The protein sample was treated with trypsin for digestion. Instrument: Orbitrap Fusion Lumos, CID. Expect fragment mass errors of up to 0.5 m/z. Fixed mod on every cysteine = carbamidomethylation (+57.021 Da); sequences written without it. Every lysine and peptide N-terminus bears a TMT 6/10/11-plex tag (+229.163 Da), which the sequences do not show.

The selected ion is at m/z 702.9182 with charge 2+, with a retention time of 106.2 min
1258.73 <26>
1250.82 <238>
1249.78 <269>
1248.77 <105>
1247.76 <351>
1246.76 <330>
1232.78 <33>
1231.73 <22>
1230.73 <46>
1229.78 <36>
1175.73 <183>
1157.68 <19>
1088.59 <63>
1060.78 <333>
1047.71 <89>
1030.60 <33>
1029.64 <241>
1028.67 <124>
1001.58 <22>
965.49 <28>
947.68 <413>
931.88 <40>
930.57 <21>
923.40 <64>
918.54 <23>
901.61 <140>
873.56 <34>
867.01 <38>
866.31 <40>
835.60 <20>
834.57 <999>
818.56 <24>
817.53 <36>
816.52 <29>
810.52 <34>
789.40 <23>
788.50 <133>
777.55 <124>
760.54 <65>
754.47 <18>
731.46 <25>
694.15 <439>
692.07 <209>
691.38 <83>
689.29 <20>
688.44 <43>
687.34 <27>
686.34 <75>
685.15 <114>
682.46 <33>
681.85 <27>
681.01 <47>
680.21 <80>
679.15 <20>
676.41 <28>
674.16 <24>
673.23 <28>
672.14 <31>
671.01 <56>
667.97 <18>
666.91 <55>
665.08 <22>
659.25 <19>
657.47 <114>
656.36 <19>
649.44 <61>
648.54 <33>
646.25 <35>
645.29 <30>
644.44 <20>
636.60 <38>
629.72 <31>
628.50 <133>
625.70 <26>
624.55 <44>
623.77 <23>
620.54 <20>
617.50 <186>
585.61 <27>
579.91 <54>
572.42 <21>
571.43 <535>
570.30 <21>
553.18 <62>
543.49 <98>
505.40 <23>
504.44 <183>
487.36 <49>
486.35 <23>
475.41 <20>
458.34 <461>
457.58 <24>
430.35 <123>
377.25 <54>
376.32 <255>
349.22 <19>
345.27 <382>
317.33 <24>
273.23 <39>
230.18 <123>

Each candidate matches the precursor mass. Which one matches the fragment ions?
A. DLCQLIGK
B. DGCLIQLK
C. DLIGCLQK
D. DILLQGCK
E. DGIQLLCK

Answer: C (DLIGCLQK).

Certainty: very high, 99%
Peak assignments:
| m/z | ion |
|---|---|
| 834.57 | y5 |
| 571.43 | b3 |
| 458.34 | b2 |
| 694.15 | precursor-18^2 |
| 947.68 | y6 |
| 345.27 | b1 |
| 1060.78 | y7 |
| 376.32 | y1 |
| 1029.64 | b7 |
| 617.50 | y3 |
| 504.44 | y2 |
| 901.61 | b6 |
| 788.50 | b5 |
| 628.50 | b4 |
| 777.55 | y4 |
| 430.35 | a2 |
| 543.49 | a3 |
| 377.25 | y1 13C |
| 487.36 | y2-17 |
| 817.53 | y5-17 |
| 873.56 | a6 |
| 1030.60 | b7 13C |
| 816.52 | y5-18 |
| 818.56 | y5-17 13C |
| 317.33 | a1 |
| 789.40 | b5 13C |
| 505.40 | y2 13C |
| 572.42 | b3 13C |
| 930.57 | y6-17 |
| 835.60 | y5 13C |